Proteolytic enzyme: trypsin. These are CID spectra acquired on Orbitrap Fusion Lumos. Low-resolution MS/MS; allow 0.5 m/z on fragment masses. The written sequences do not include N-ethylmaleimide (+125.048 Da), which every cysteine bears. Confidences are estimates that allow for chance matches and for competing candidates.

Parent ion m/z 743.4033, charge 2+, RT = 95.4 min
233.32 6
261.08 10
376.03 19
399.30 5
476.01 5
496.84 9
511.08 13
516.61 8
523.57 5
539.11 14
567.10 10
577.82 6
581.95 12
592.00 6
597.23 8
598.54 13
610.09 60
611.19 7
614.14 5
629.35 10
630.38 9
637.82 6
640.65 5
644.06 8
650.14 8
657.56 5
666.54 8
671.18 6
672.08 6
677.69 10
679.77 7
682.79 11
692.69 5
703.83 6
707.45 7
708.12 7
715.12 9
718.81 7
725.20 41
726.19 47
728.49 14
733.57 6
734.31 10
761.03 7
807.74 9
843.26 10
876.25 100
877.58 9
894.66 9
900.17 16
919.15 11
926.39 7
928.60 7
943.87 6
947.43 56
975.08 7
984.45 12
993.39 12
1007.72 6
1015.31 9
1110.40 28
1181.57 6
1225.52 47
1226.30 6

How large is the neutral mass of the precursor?
Computed: 1484.792 Da. Method: (m/z − 1.00728) × 2.

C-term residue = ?
It is lysine (K).

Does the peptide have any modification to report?
No.

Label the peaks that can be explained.
b2 = 261.08, b3 = 376.03, a4 = 511.08, b4 = 539.11, y5 = 567.10, b5-H2O = 592.00, b5 = 610.09, b5 13C = 611.19, precursor-H2O++ = 734.31, y8 = 876.25, y9 = 947.43, y10 = 1110.40, b10 = 1181.57, y11 = 1225.52

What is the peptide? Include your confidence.
- FLDYAPIVYVSAK	almost certain